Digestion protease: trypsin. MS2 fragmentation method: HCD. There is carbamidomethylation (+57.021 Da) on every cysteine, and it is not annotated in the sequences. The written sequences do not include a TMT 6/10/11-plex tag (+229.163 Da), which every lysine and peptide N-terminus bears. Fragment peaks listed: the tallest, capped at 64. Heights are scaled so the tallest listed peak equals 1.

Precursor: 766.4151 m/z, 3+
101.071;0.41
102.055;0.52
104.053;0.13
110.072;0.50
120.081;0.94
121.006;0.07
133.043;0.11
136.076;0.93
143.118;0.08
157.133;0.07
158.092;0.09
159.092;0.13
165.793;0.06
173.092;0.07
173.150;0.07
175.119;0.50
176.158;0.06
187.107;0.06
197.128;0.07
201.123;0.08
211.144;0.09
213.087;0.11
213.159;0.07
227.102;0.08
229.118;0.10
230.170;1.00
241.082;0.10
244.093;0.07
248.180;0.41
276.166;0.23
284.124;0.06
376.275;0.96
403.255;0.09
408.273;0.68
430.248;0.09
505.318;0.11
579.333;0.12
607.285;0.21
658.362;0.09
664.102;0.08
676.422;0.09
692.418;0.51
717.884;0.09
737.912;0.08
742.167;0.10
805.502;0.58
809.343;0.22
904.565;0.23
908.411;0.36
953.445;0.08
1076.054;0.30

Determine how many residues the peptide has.
Number of residues: 19.

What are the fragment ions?
  102.055 E immonium
  104.053 M immonium
  136.076 Y immonium
  158.092 y1-NH3
  175.119 y1
  230.170 whole tag
  276.166 y2
  579.333 b3
  607.285 y5
  692.418 b4
  805.502 b5
  809.343 y7
  904.565 b6
  908.411 y8

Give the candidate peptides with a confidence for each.
1. YSVLLVLTDGVVSDMAETR - almost certain

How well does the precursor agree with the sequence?
The error is +2.1 ppm relative to the theoretical m/z of 766.4135.

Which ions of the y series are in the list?
y1, y2, y5, y7 and y8.